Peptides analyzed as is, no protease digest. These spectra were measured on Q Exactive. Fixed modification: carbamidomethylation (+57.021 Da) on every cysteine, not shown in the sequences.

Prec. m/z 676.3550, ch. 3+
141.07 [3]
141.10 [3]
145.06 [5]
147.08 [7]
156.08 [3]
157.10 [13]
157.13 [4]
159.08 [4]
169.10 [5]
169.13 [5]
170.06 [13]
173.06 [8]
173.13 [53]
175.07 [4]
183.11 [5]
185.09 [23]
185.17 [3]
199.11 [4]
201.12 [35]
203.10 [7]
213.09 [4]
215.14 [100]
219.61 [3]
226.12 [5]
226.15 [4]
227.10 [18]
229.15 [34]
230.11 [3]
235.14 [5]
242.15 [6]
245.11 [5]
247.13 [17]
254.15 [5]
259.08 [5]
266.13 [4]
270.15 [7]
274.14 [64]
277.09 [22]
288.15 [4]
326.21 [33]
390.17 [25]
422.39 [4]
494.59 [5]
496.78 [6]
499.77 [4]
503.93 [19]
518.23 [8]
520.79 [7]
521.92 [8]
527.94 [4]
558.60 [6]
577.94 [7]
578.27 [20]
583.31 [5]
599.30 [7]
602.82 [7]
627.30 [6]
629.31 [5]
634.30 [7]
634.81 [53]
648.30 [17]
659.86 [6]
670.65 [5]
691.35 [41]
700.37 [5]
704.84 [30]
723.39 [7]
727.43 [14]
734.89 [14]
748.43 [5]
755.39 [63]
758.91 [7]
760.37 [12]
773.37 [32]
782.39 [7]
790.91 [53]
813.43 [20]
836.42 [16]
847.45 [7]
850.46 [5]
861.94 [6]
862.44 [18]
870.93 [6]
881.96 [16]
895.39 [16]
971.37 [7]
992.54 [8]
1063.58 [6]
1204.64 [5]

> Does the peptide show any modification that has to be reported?
Yes, the peptide is modified: oxidation on M1.

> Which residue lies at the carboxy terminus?
D, aspartate.

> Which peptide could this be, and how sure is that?
1. M[Oxidation]EIQPFHRAAAIQAISLD (99%)

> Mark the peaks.
247.13  y2
277.09  b2
390.17  b3
518.23  b4
599.30  b10++
634.81  b11++
691.35  b12++
755.39  b13++
790.91  b14++
847.45  b15++
629.31  y6-NH3
813.43  y8-NH3
213.09  b2-CH4SO
259.08  b2-H2O
782.39  b14-NH3++
881.96  b16-H2O++